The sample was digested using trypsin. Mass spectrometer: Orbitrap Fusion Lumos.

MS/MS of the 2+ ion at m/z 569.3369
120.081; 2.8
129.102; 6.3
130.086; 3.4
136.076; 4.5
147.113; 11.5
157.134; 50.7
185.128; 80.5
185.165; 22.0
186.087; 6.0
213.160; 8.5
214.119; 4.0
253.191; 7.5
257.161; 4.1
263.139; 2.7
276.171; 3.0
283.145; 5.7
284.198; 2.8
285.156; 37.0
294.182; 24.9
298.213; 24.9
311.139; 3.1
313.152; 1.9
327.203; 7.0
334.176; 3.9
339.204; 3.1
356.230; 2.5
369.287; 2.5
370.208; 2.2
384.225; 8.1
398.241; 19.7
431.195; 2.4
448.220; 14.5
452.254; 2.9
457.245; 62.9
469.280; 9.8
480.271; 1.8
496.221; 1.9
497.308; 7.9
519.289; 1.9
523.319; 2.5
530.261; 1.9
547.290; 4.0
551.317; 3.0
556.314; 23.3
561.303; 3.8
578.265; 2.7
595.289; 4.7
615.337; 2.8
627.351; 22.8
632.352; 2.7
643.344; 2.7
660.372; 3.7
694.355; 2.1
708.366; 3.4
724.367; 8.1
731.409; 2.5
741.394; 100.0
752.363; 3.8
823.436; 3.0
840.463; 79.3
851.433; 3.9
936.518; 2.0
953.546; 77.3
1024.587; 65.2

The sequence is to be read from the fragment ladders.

Precursor neutral mass is 1136.659 Da (m/z 569.3369, charge state 2+).

In the y series, reading runs from the C-terminus and begins at water plus a proton (19.018):
y1 147.113: +128.095 = K
y2 294.182: +147.069 = F
y3 457.245: +163.063 = Y
y4 556.314: +99.069 = V
y5 627.351: +71.037 = A
y6 741.394: +114.043 = N
y7 840.463: +99.069 = V
y8 953.546: +113.083 = L/I
y9 1024.587: +71.041 = A
Last y -> MH+ (whole peptide): 113.08 = L/I

b series | from N-terminus | start H+ (1.007):
b2 185.128: +184.121 = a mass that would fit A + L/I
b3 298.213: +113.085 = L/I

Record: peptide IALVNAVYFK, matched; mass 1136.659 Da, calculated. Note that the steps do not separate L from I.

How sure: very high
What each peak is: Imm-F 120.081 | y1-H2O 129.102 | y1-NH3 130.086 | Imm-Y 136.076 | y1 147.113 | a2 157.134 | b2 185.128 | internal LV-CO 185.165 | internal NA 186.087 | internal LV 213.160 | internal VN 214.119 | internal VY 263.139 | y2-H2O 276.171 | internal YF-CO 283.145 | internal ALV 284.198 | internal VNA 285.156 | y2 294.182 | b3 298.213 | internal YF 311.139 | internal LVN 327.203 | internal AVY 334.176 | internal VNAV 384.225 | internal ALVN 398.241 | internal NAVY 448.220 | y3 457.245 | y4 556.314 | y5 627.351 | y6-NH3 724.367 | y6 741.394 | y7-NH3 823.436 | y7 840.463 | y8-NH3 936.518 | y8 953.546 | y9 1024.587